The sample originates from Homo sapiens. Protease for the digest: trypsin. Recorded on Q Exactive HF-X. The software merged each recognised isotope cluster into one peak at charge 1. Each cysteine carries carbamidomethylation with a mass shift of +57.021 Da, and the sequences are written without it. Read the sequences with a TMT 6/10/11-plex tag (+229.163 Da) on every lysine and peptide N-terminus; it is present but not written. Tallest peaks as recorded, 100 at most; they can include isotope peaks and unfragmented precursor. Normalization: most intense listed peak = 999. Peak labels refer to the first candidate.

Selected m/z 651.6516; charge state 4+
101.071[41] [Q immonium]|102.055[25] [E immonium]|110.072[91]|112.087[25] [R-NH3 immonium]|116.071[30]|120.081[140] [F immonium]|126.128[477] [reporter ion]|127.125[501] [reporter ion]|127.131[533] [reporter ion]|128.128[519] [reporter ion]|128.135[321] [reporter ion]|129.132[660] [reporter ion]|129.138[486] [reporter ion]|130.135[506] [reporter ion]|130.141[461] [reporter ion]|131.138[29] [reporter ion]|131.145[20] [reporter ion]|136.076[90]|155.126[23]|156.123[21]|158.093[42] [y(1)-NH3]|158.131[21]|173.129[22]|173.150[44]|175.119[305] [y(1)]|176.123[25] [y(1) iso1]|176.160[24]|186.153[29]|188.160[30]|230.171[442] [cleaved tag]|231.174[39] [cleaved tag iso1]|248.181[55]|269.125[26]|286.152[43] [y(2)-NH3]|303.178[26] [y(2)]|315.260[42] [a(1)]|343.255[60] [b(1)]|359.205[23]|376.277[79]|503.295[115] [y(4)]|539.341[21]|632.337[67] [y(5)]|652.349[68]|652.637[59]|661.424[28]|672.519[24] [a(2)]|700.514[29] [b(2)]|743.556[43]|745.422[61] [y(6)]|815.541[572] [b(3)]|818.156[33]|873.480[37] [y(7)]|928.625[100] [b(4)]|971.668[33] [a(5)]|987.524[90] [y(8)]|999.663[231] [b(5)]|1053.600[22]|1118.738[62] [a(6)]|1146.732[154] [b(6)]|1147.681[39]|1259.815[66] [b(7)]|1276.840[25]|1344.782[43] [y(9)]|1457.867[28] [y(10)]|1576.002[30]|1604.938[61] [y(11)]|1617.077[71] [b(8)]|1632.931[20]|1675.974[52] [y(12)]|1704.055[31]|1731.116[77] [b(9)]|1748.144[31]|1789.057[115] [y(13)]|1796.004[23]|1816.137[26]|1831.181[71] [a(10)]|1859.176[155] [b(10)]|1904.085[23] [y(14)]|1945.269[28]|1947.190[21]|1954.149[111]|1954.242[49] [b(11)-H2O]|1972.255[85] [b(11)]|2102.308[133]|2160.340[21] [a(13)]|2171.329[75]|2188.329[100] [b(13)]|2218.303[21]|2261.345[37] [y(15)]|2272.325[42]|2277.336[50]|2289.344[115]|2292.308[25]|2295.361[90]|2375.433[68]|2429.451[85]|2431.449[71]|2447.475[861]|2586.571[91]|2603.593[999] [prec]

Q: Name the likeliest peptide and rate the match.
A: LKDLAFLKNQLESLQR (prob. 99%)